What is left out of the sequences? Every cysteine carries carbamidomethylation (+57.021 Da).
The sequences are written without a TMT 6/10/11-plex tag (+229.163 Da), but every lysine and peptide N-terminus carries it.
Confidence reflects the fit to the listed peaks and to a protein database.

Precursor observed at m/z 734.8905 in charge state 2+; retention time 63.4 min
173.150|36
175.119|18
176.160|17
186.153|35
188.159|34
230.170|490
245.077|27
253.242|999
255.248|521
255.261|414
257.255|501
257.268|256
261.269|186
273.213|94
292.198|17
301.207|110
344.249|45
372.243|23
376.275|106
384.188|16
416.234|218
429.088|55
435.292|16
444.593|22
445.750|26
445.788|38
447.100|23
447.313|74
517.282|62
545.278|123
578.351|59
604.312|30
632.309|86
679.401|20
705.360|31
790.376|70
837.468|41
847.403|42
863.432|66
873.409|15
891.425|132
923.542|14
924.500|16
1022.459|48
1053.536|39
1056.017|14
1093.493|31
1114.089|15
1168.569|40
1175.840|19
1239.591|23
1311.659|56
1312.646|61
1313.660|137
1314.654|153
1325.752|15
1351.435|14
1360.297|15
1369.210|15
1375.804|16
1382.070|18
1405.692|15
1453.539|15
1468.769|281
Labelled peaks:
* 376.275 = y(1) +K
* 447.313 = y(2) +A
* 578.351 = y(3) +M
* 679.401 = y(4) +T
* 837.468 = y(6) +TG
* 924.500 = y(7) +S
* 1053.536 = y(8) +E
* 1168.569 = y(9) +D
* 301.207 = b(1) +A
* 416.234 = b(2) +D
* 545.278 = b(3) +E
* 632.309 = b(4) +S
* 790.376 = b(6) +TG
* 891.425 = b(7) +T
* 1022.459 = b(8) +M
* 1093.493 = b(9) +A
* 873.409 = b(7)-18
* 273.213 = a(1)
* 517.282 = a(3)
* 604.312 = a(4)
* 863.432 = a(7)
* 1468.769 = prec
* 230.170 = whole tag
Candidate: ADESTGTMAK (secure)
Mods: only the fixed ones | Formula: C55[13C]8H107N13[15N]2O22S | Monoisotopic mass: 1467.7645 Da | Explained intensity: 36% | Cleavages seen: 8 of 9 | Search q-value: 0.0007 | Measured neutral mass: 1467.766 Da | Termini: one end was not made by the enzyme

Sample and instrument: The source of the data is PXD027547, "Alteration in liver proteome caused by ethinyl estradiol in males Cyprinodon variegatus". This one is from Cyprinodon variegatus. Experimental condition: run type: fraction series; material: liver; sex: male; TMT mix: 5 ethinyl estradiol 100 ng/L pools and 5 solvent control (DMSO) pools; time: 7 days exposure. The digestion used trypsin. Spectra from LTQ Orbitrap Elite.